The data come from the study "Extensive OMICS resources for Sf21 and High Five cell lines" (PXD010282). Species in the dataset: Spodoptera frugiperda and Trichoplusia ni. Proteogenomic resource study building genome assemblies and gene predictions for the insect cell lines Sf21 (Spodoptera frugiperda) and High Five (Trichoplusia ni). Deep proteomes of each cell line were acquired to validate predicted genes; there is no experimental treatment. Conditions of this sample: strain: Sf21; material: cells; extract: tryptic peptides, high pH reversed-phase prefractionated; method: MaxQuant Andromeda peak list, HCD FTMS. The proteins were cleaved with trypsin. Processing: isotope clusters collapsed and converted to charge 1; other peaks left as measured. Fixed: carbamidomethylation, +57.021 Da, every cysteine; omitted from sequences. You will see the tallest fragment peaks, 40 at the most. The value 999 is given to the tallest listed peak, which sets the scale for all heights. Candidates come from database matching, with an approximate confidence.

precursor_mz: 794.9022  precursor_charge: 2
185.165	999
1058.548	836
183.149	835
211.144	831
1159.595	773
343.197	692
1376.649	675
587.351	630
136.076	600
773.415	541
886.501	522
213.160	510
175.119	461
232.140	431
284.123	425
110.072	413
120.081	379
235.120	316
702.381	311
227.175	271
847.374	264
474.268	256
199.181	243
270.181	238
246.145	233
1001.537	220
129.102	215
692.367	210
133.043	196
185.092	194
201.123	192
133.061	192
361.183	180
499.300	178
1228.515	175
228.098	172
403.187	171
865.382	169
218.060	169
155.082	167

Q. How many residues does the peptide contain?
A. It has 15 residues.

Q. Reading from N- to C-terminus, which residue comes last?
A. R, arginine.

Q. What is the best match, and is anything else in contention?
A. VLGCTGDLADILEGR, probability 99%

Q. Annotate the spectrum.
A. 133.04 = imm(C(cam)); 175.12 = y1; 185.17 = a2; 199.18 = int. IL-CO; 213.16 = b2; 218.06 = int. GC; 227.18 = int. IL; 232.14 = y2; 270.18 = b3; 361.18 = y3; 474.27 = y4; 587.35 = y5; 702.38 = y6; 773.42 = y7; 886.50 = y8; 1058.55 = y10; 1159.60 = y11; 1376.65 = y13

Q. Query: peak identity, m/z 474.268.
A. The ion at m/z 474.268 is y4, corresponding to the last 4 residues (LEGR), charge 1+.